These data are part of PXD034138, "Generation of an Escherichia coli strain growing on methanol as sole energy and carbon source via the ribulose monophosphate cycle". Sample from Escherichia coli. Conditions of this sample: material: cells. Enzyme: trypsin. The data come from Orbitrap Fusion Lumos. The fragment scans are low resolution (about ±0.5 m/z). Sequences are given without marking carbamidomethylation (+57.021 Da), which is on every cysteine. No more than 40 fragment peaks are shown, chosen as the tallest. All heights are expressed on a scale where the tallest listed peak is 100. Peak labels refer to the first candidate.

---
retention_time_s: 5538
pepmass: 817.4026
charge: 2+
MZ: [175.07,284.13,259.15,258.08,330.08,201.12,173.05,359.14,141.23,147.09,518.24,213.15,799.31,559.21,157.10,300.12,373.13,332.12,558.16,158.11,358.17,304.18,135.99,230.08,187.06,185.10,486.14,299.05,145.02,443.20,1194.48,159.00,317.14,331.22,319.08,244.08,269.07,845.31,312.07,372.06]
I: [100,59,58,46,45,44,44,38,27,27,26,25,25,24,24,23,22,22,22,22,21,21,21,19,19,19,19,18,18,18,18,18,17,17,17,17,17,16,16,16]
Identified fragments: none made
Hits: unassigned